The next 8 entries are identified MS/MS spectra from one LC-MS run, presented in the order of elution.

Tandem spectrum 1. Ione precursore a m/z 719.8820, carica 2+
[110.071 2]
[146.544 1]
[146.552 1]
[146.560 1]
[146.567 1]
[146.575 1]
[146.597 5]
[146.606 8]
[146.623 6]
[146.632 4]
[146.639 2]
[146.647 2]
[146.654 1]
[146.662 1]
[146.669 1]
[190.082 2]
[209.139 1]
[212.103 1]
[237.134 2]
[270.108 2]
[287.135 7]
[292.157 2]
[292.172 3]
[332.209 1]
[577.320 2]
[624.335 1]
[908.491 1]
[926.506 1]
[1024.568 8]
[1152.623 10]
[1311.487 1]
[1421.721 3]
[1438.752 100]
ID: HVIHHTTVVQPNG
P(correct): 90%
Bond coverage: 5 of 12
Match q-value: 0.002
Fragment annotation: 110.07 (imm H), 190.08 (y2), 209.14 (a2), 237.13 (b2), 270.11 (y3-NH3), 287.14 (y3), 332.21 (b3-H2O), 624.34 (b5), 1024.57 (b9), 1152.62 (b10), 1438.75 (prec)

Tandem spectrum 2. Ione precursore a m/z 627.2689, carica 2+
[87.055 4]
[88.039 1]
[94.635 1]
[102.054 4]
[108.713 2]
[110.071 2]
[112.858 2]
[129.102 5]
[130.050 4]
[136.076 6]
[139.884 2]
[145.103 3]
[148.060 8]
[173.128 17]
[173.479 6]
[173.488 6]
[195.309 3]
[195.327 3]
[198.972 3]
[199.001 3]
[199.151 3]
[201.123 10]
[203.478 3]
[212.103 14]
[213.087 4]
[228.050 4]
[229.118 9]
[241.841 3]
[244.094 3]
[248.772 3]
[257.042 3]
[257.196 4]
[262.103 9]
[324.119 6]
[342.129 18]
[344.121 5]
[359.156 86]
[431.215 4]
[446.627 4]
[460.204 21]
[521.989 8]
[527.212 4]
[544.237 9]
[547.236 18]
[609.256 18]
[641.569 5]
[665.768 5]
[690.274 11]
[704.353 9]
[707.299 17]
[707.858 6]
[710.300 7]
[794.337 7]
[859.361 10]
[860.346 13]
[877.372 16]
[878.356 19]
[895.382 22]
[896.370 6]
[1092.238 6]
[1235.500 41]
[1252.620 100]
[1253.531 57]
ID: SLDNNYSTPNE
P(correct): 99%
Bond coverage: 7 of 10
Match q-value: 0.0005
Fragment annotation: 87.06 (imm N), 88.04 (imm D), 102.05 (imm E), 130.05 (y1-H2O), 136.08 (imm Y), 148.06 (y1), 173.13 (a2), 201.12 (b2), 212.10 (internal-PN), 229.12 (internal-LD), 244.09 (y2-H2O), 262.10 (y2), 342.13 (y3-NH3), 344.12 (internal-DNN), 359.16 (y3), 460.20 (y4), 527.21 (b5-NH3), 544.24 (b5), 547.24 (y5), 690.27 (b6-NH3), 707.30 (b6), 710.30 (y6), 794.34 (b7), 877.37 (b8-H2O), 878.36 (b8-NH3), 895.38 (b8), 1253.53 (prec)

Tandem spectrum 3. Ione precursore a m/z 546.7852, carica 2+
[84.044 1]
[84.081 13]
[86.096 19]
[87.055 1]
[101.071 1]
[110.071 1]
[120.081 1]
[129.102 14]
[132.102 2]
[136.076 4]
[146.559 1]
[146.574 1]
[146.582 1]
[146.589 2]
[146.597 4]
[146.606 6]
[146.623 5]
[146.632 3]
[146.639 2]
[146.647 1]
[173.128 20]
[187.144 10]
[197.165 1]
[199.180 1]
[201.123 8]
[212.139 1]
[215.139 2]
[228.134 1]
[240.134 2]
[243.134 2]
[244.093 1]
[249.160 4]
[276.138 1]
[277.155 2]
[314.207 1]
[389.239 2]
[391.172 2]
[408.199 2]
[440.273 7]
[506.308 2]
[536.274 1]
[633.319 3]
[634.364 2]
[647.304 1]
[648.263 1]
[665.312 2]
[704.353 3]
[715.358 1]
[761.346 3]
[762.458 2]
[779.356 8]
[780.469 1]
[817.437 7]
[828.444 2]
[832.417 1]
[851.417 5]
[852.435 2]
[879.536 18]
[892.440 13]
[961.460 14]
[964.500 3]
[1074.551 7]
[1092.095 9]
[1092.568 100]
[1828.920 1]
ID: SLLNEM(ox)KEL
P(correct): 99%
Bond coverage: 7 of 8
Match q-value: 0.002
Fragment annotation: 84.04 (imm E-H2O), 84.08 (imm K-NH3), 86.10 (imm L/I), 87.06 (imm N), 132.10 (y1), 173.13 (a2), 201.12 (b2), 243.13 (y2-H2O), 314.21 (b3), 389.24 (y3), 408.20 (b7-NH3++), 536.27 (y4), 647.30 (y5-H2O), 665.31 (y5), 715.36 (y6-CH4SO), 761.35 (y6-H2O), 779.36 (y6), 828.44 (y7-CH4SO), 832.42 (b7), 892.44 (y7), 961.46 (b8)

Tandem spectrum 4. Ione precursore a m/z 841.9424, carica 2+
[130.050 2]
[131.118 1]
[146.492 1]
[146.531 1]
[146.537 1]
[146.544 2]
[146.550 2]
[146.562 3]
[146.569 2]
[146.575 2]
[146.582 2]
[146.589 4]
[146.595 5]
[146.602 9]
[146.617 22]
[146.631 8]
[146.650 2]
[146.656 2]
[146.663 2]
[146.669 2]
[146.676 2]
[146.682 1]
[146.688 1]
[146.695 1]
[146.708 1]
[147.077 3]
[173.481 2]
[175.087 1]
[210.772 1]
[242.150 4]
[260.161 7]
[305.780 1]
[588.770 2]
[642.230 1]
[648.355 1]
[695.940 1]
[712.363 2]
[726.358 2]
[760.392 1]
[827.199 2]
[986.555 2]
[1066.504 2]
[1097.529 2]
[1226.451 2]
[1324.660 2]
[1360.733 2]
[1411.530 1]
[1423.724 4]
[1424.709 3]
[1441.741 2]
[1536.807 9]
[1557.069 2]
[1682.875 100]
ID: LQYEYKANSNLVLQ
P(correct): 90%
Bond coverage: 6 of 13
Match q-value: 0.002
Fragment annotation: 130.05 (y1-NH3), 147.08 (y1), 242.15 (b2), 260.16 (y2), 712.36 (b12++), 760.39 (b13-NH3++), 986.56 (y9), 1097.53 (b9), 1324.66 (b11), 1423.72 (b12), 1424.71 (y12-NH3), 1441.74 (y12), 1536.81 (b13), 1682.88 (prec)

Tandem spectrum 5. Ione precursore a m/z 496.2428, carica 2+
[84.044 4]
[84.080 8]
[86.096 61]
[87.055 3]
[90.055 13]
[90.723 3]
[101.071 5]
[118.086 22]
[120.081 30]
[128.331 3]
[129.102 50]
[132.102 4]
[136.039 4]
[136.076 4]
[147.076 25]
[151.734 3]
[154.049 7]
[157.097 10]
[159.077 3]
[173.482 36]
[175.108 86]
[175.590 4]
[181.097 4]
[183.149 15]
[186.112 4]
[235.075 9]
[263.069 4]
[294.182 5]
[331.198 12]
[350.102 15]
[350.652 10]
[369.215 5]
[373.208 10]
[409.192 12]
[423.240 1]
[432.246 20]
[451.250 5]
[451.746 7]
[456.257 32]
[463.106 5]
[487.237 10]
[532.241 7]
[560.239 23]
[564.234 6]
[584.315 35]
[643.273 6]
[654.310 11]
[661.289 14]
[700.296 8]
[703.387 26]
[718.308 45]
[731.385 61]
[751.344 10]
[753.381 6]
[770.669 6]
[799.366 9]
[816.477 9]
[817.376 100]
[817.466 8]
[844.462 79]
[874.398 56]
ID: SM(ox)DPITGVGV
P(correct): 99%
Bond coverage: 7 of 9
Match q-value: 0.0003
Fragment annotation: 86.10 (imm L/I), 118.09 (y1), 157.10 (y2-H2O), 159.08 (internal-TG), 175.11 (y2), 235.08 (b2), 263.07 (internal-M(ox)D), 331.20 (y4), 350.10 (b3), 369.22 (internal-PITG), 432.25 (y5), 487.24 (prec-H2O++), 532.24 (a5), 560.24 (b5), 643.27 (b6-H2O), 654.31 (b7-CH4SO), 661.29 (b6), 700.30 (b7-H2O), 718.31 (b7), 753.38 (b8-CH4SO), 799.37 (b8-H2O), 817.38 (b8), 874.40 (b9)

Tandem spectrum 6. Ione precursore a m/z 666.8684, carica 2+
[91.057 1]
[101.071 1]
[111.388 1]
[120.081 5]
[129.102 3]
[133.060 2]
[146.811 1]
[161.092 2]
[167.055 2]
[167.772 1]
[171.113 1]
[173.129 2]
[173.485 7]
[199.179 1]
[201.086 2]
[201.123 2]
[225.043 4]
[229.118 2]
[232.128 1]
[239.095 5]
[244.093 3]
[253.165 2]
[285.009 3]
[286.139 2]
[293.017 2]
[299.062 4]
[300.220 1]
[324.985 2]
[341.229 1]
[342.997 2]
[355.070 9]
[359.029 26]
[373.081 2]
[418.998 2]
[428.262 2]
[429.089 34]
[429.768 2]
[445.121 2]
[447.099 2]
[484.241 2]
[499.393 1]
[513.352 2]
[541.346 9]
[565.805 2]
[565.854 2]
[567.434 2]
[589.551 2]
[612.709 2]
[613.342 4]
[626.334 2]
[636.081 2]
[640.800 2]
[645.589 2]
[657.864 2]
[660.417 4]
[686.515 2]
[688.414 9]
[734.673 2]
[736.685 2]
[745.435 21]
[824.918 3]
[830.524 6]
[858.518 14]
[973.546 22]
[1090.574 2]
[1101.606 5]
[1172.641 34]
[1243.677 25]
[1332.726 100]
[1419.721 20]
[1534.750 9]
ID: RLASLFGLDQAAA
P(correct): 99%
Bond coverage: 10 of 12
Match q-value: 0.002
Fragment annotation: 101.07 (imm Q), 120.08 (imm F), 161.09 (y2), 232.13 (y3), 253.17 (b2-NH3), 286.14 (internal-GLD), 341.23 (b3), 428.26 (b4), 429.77 (b8++), 513.35 (a5), 541.35 (b5), 613.34 (b12-H2O++), 657.86 (prec-H2O++), 660.42 (a6), 688.41 (b6), 745.44 (b7), 830.52 (a8), 858.52 (b8), 973.55 (b9), 1101.61 (b10), 1172.64 (b11), 1243.68 (b12), 1332.73 (prec)

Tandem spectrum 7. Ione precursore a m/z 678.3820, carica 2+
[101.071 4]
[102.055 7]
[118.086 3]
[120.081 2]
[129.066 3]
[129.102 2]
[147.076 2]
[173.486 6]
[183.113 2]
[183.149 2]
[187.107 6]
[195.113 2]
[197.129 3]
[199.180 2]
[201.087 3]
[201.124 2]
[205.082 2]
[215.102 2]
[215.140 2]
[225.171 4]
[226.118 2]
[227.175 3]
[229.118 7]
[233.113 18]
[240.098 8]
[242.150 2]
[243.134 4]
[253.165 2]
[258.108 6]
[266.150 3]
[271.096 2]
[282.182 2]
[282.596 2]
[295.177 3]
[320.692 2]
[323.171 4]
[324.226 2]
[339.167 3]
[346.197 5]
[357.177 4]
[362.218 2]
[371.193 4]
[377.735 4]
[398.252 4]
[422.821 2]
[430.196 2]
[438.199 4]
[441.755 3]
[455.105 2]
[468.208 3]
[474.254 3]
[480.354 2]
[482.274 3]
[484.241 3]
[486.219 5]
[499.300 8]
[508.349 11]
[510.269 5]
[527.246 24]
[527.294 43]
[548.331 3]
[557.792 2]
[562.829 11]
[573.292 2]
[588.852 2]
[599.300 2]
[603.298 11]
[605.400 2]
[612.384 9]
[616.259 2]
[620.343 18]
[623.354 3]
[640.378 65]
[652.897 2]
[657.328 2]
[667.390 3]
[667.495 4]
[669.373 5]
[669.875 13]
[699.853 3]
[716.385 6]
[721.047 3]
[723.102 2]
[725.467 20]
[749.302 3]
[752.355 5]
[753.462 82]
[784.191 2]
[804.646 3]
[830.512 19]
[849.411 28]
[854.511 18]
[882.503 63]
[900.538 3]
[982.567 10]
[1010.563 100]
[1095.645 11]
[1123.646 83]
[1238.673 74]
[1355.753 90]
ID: RIQEIIEQLDV
P(correct): 99%
Bond coverage: 8 of 10
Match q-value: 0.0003
Fragment annotation: 101.07 (imm Q), 102.06 (imm E), 118.09 (y1), 199.18 (internal-II-CO), 201.12 (internal-LD-CO), 215.10 (y2-H2O), 215.14 (internal-EI-CO), 227.18 (internal-II), 229.12 (internal-LD), 233.11 (y2), 240.10 (internal-QE-H2O), 242.15 (internal-IQ), 243.13 (internal-EI), 253.17 (b2-NH3), 258.11 (internal-QE), 320.69 (b5++), 346.20 (y3), 357.18 (internal-QLD), 371.19 (internal-IQE), 398.25 (b3), 441.76 (b7++), 474.25 (y4), 486.22 (internal-EQLD), 499.30 (a4), 510.27 (b4-NH3), 527.29 (b4), 603.30 (y5), 612.38 (a5), 623.35 (b5-NH3), 640.38 (b5), 669.37 (prec-H2O++), 716.39 (y6), 725.47 (a6), 753.46 (b6), 854.51 (a7), 882.50 (b7), 982.57 (a8), 1010.56 (b8), 1095.65 (a9), 1123.65 (b9), 1238.67 (b10), 1355.75 (prec)

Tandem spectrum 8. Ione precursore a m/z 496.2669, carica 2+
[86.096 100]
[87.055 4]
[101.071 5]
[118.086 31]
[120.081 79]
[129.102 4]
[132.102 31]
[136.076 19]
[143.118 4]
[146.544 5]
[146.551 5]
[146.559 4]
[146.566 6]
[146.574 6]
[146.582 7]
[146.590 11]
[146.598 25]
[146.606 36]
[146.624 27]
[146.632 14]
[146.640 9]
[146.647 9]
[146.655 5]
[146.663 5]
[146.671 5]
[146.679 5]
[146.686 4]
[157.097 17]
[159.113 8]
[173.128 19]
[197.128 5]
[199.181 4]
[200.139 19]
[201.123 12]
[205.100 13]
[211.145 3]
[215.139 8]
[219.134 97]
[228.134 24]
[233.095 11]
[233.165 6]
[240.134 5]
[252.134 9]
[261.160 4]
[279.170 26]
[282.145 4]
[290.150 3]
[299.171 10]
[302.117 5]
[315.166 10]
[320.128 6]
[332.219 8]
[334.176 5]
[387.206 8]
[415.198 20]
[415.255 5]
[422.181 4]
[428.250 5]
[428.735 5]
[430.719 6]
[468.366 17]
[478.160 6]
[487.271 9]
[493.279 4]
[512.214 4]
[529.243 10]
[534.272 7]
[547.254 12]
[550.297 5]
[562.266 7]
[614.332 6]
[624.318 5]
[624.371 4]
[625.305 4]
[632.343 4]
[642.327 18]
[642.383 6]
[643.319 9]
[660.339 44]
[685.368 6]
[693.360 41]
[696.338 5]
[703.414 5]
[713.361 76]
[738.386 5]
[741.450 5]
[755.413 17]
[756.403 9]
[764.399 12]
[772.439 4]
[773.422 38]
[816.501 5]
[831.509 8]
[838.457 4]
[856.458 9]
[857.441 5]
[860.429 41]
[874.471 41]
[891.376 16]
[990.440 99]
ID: NLAPPGYFL
P(correct): 99%
Bond coverage: 6 of 8
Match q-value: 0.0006
Fragment annotation: 86.10 (imm L/I), 87.06 (a1), 120.08 (imm F), 132.10 (y1), 136.08 (imm Y), 200.14 (a2), 228.13 (b2), 252.13 (internal-PPG), 261.16 (y2-H2O), 279.17 (y2), 282.15 (b3-NH3), 299.17 (b3), 415.20 (internal-PPGY), 493.28 (b5), 550.30 (b6), 562.27 (internal-PPGYF), 685.37 (a7), 693.36 (y6), 696.34 (b7-NH3), 713.36 (b7), 764.40 (y7), 860.43 (b8)

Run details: Species: Homo sapiens. Sample details: run type: fraction series; strain: SK-N-MC expressing HLA-A*02:01; material: cells; health: Ewing sarcoma; treatment: untreated; extract: HLA class I peptides (bb7.2 immunoprecipitation); fraction: 10. Proteolytic digestion was not part of the sample preparation. The spectra were recorded on Orbitrap Fusion.